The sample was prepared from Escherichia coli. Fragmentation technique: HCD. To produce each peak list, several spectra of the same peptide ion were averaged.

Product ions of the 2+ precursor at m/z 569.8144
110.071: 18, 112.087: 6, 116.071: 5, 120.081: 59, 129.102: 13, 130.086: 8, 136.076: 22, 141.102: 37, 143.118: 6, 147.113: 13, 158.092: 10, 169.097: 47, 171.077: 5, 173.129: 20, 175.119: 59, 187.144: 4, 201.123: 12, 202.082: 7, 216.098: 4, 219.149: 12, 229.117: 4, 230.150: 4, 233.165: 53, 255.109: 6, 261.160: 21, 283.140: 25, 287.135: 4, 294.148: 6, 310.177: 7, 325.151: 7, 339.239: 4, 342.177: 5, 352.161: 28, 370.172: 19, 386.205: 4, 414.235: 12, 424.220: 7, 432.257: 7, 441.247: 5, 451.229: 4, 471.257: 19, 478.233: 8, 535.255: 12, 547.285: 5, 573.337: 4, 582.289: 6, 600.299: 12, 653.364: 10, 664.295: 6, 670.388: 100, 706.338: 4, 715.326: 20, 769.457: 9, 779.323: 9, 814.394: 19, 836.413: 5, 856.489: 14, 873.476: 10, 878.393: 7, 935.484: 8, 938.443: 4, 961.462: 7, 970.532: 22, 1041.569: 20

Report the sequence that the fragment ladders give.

For the precursor at m/z 569.8144 in charge state 2+, the neutral mass is 1137.614 Da.

y ions in order from the C-terminus, measured from water plus a proton (19.018):
y1 175.119: +156.101 = R
y? 573.337: +398.218 = a gap of unknown composition
y? 670.388: +97.051 = P
y? 769.457: +99.069 = V
y? 856.489: +87.032 = S
y? 970.532: +114.043 = N
y? 1041.569: +71.037 = A
MH+ exceeds the last y ion by 97.05, corresponding to P

b ladder, read from the N-terminal end, beginning with a proton (1.007):
b2 169.097: +168.090 = a gap that may be A + P (this step gives no order)
b3 283.140: +114.043 = N
b4 370.172: +87.032 = S

The steps fix PANSVP{398.218}R, where a mass stands for residues that they leave open.

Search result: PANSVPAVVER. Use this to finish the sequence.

AVVE accounts for the 398.218 gap (calc. 398.217).
Whole peptide: calculated 1137.614 Da, measured 1137.614.

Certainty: firm
Peak identities: 112.09 is imm R-NH3, 141.10 is a2, 158.09 is y1-NH3, 169.10 is b2, 175.12 is y1, 201.12 is internal VE-CO, 202.08 is internal NS, 229.12 is internal VE, 283.14 is b3, 287.14 is y2-NH3, 342.18 is a4, 352.16 is b4-H2O, 370.17 is b4, 386.21 is y3-NH3, 451.23 is b5-H2O, 573.34 is y5, 653.36 is y6-NH3, 670.39 is y6, 769.46 is y7, 856.49 is y8, 970.53 is y9, 1041.57 is y10